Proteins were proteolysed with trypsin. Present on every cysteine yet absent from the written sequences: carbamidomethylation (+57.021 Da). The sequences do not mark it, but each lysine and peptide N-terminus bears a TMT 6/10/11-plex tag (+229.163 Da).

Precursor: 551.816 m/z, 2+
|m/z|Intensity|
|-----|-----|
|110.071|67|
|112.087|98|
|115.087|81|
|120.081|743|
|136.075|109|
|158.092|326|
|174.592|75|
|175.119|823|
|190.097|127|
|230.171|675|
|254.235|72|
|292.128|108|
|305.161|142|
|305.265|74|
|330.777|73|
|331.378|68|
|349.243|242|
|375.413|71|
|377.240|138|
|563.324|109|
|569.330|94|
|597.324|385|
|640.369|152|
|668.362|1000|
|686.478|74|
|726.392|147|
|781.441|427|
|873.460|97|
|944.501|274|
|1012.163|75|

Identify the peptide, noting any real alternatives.
FYGALFR - 99%

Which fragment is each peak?
112.087 imm R-NH3, 120.081 imm F, 136.075 imm Y, 158.092 y1-NH3+, 175.119 y1+, 230.171 intact tag, 292.128 internal YGA, 305.161 y2-NH3+, 349.243 a1+, 377.240 b1+, 563.324 y5+, 569.330 a3+, 597.324 b3+, 640.369 a4+, 668.362 b4+, 726.392 y6+, 781.441 b5+